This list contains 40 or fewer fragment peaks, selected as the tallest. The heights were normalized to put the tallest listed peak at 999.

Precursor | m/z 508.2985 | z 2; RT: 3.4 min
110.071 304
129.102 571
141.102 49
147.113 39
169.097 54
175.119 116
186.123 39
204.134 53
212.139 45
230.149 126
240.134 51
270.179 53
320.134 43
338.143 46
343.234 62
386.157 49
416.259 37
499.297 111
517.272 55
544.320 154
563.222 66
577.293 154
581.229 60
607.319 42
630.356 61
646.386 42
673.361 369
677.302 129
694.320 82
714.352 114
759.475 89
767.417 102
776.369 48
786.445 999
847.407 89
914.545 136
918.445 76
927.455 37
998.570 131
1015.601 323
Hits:
#1 TKLEQQLR 99%
Share of listed intensity explained: 41%
Observed mass: 1014.582 Da
Fragment annotation: y1 = 175.12; y3 = 416.26; y4 = 544.32; y5 = 673.36; y6 = 786.45; y7 = 914.55; b2 = 230.15; b3 = 343.23; b2-18 = 212.14; precursor-18^2 = 499.30

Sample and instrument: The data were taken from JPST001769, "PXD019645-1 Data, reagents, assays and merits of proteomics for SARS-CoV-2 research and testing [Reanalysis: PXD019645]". Peptides were generated by digestion with trypsin. The instrument used was Orbitrap Fusion Lumos.